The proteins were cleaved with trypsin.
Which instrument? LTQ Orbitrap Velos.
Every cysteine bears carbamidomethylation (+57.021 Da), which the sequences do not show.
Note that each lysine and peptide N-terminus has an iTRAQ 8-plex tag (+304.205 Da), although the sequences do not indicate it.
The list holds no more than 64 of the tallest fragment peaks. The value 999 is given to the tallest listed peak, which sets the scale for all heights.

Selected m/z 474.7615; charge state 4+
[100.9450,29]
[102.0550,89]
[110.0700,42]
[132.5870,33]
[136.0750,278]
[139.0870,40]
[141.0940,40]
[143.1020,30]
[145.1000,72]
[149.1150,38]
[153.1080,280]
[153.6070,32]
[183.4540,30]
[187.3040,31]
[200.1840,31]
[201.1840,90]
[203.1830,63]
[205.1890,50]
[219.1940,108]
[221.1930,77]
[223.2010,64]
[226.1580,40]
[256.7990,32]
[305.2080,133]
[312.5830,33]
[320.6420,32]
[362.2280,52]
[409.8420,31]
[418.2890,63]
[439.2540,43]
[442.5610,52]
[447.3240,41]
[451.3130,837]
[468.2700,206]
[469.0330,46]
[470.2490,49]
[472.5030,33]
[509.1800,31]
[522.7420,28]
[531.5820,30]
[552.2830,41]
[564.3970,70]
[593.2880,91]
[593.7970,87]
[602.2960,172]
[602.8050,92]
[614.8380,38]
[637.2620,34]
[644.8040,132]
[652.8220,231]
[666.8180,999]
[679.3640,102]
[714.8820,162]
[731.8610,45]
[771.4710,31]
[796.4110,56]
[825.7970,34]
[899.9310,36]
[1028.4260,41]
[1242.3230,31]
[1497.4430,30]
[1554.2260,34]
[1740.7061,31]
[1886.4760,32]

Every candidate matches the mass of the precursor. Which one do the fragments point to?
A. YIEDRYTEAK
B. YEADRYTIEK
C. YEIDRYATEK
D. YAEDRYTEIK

(D)
b and y ions matched: 3 for A, 6 for B, 3 for C and 9 for D.

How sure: very high, 99%
Assigned peaks: 102.0550 is E immonium | 136.0750 is Y immonium | 226.1580 is y_1(2+) | 305.2080 is intact tag | 451.3130 is y_1 | 468.2700 is b_1 | 470.2490 is b_5(2+) | 564.3970 is y_2 | 593.2880 is b_7-H2O(2+) | 602.2960 is b_7(2+) | 614.8380 is y_7(2+) | 666.8180 is b_8(2+) | 679.3640 is y_8(2+) | 714.8820 is y_9(2+)